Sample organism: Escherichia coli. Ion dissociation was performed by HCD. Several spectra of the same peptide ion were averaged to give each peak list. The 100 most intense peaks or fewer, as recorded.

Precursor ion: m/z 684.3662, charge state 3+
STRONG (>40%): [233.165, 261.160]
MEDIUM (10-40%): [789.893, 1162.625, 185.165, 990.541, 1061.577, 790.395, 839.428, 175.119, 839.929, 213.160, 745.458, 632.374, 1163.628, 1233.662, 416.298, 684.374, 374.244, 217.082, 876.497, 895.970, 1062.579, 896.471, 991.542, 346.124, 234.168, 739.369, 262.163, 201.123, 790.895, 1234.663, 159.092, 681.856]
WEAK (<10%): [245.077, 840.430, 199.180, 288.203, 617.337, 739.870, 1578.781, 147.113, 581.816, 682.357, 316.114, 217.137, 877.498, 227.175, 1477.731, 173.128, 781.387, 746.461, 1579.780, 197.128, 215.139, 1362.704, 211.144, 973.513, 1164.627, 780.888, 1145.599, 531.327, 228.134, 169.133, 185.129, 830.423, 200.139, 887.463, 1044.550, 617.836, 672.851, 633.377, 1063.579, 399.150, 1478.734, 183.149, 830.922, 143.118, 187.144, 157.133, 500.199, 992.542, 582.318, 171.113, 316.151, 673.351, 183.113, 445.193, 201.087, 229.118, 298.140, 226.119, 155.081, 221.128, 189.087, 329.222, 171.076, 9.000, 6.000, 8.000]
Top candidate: FLIVTDEATANMLTDKLR
Confidence: 0.99
Alternatives: none
Mods: none | Bond coverage: 14 of 17 | Source protein: tRNA-modifying protein YgfZ (ygfZ, P0ADE8) | Position in protein: 161-178 | Organism: Escherichia coli
Fragment assignments: {"233.165": "a2", "261.160": "b2", "789.893": "y14^2", "1162.625": "y10", "185.165": "int(IV-CO)", "790.395": "y14^2 M+1", "839.428": "y15^2", "175.119": "y1", "839.929": "y15^2 M+1", "213.160": "int(IV)", "745.458": "y6", "632.374": "y5", "1163.628": "y10 M+1", "1233.662": "y11", "416.298": "y3", "684.374": "p^3", "374.244": "b3", "217.082": "int(TD)", "876.497": "y7", "895.970": "y16^2", "896.471": "y16^2 M+1", "346.124": "int(TDE)", "234.168": "a2 M+1", "739.369": "y13^2", "262.163": "b2 M+1", "201.123": "int(VT)", "790.895": "y14^2 M+2", "1234.663": "y11 M+1", "681.856": "y12^2", "245.077": "int(DE)", "840.430": "y15^2 M+2", "199.180": "int(LI-CO)", "288.203": "y2", "617.337": "y11^2", "739.870": "y13^2 M+1", "1578.781": "y14", "581.816": "y10^2", "682.357": "y12^2 M+1", "316.114": "int(DEA)", "877.498": "y7 M+1", "227.175": "int(LI)", "1477.731": "y13", "173.128": "int(VT-CO)", "781.387": "y14-NH3^2", "746.461": "y6 M+1", "1579.780": "y14 M+1", "197.128": "int(LT-H2O)", "215.139": "int(LT)", "1362.704": "y12", "973.513": "y8-NH3", "1164.627": "y10 M+2", "780.888": "y14-H2O^2", "1145.599": "y10-NH3", "531.327": "y4", "830.423": "y15-H2O^2", "200.139": "y3-NH3^2", "887.463": "y16-NH3^2", "1044.550": "y9-NH3", "617.836": "y11^2 M+1", "672.851": "y12-H2O^2", "633.377": "y5 M+1", "1478.734": "y13 M+1", "830.922": "y15-H2O^2 M+1", "187.144": "int(LT-CO)", "582.318": "y10^2 M+1", "316.151": "int(VTD)", "673.351": "y12-H2O^2 M+1", "183.113": "int(VT-H2O)", "445.193": "int(VTDE)", "201.087": "int(EA)", "298.140": "int(VTD-H2O)", "189.087": "int(TD-CO)"}